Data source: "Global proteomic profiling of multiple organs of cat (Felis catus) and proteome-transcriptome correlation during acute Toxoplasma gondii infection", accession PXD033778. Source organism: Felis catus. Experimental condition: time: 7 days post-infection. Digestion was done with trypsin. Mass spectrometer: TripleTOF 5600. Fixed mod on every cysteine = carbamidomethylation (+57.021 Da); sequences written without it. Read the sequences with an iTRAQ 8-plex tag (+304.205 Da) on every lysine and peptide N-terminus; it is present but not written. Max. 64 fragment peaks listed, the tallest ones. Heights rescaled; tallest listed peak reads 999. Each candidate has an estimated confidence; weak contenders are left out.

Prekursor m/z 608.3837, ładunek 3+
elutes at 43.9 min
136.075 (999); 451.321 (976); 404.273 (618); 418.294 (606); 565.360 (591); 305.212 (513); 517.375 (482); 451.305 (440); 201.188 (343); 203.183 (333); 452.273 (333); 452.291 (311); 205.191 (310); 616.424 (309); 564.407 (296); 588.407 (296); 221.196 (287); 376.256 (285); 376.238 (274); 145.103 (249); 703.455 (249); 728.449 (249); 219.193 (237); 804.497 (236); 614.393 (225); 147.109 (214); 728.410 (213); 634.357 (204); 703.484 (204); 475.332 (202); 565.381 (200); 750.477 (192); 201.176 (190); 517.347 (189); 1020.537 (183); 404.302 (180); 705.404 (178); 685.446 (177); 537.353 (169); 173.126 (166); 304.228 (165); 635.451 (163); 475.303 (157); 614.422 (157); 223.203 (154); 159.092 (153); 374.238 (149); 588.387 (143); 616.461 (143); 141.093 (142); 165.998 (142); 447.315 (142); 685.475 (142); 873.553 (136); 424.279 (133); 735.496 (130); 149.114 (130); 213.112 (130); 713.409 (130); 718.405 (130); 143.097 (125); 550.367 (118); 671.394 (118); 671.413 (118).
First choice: LVVSLGTVDALK
Conf.: 0.99
Formula: C69[13C]14H147N19[15N]2O23
Explained intensity: 24%
Backbone bonds with an ion: 8 of 11
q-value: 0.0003
Source protein: Cytochrome P450 family 20 subfamily A member 1 (CYP20A1, A0ABI7ZVH4)
Measured neutral mass: 1822.129 Da
Fragment ions:
| m/z | ion |
|---|---|
| 451.321 | y(1) |
| 564.407 | y(2) |
| 635.451 | y(3) |
| 750.477 | y(4) |
| 418.294 | b(1) |
| 517.375 | b(2) |
| 616.424 | b(3) |
| 703.455 | b(4) |
| 685.446 | b(4)-18 |
| 305.212 | tag ion |